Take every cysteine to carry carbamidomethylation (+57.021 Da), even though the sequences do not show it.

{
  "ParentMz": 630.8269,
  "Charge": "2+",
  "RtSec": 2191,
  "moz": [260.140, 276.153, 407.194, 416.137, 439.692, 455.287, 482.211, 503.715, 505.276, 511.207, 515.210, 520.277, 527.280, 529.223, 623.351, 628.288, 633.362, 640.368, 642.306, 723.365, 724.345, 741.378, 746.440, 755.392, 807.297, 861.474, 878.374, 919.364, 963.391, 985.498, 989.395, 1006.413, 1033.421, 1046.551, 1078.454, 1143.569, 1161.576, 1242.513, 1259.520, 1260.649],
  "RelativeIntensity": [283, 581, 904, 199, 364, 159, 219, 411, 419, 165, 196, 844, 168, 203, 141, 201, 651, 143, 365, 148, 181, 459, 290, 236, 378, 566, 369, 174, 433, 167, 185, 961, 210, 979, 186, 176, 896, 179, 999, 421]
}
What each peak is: 276.153 is y2; 407.194 is y3; 520.277 is y4; 633.362 is y5; 746.440 is y6; 861.474 is y7; 1046.551 is y9; 1161.576 is y10; 515.210 is b5; 628.288 is b6; 741.378 is b7; 985.498 is b9; 1143.569 is y10-H2O; 723.365 is b7-H2O; 724.345 is b7-NH3; 1260.649 is parent; 260.140 is internal-MK; 416.137 is internal-DGQD; 455.287 is internal-DLLI
Proposed peptide: VDGQDLLIMKE
Est. probability: 99%
Bond coverage: 8 of 10; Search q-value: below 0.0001; Protein: Co-chaperonin GroES (groES, B8H164); Taxon: Caulobacter vibrioides; Neutral mass: 1259.639 Da; Order not shown by the fragments: G3-Q4, K10-E11

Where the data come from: Sampled organism(s): Caulobacter vibrioides NA1000. Experimental condition: strain: NA1000; medium: PYE. Digestion protease: trypsin. The instrument used was timsTOF Pro.